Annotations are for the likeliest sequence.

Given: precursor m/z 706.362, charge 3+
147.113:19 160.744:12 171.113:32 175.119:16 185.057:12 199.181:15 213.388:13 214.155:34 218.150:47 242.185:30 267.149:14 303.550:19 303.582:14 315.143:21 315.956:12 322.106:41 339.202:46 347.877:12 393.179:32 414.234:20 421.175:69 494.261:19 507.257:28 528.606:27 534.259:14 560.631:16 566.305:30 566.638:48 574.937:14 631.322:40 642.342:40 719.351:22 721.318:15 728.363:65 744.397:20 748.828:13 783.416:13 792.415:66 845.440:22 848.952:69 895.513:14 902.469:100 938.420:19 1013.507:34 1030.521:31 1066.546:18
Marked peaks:
  147.113 y1 +K
  218.150 y2 +A
  494.261 y4 +FE
  631.322 y5 +H
  744.397 y6 +I
  845.440 y7 +T
  902.469 y8 +G
  1030.521 y9 +Q
  642.342 y12^2 +GPV
  728.363 y14^2 +GD
  792.415 y15^2 +K
  848.952 y16^2 +L
  171.113 b2 +AV
  322.106 b3 +C[Trioxidation]
  421.175 b4 +V
  534.259 b5 +L
  1013.507 y9-NH3
  507.257 y9-NH3^2
  719.351 y14-H2O^2
  783.416 y15-H2O^2
  393.179 a4
  242.185 internal-LK
  414.234 internal-LKGD
Likeliest peptide: AVC[Trioxidation]VLKGDGPVQGTIHFEAK
Est. probability: 0.90
Modifications: trioxidation on C3
Formula: C92H149N25O30S
Monoisotopic mass: 2116.0623 Da
Bonds covered: 14 of 19
Neutral mass: 2116.064 Da
Residues the ladder does not order: A1-V2, G7-D8, G9-V11, F17-E18

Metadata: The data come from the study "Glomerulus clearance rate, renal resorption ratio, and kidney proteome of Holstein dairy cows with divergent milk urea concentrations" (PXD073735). In terms of species, the sample is from Bos taurus. Recorded for this sample: strain: German Holstein; material: kidney cortex and medulla; medium: total mixed ration, 15% crude protein. The proteins were cleaved with trypsin. Recorded on Q Exactive HF.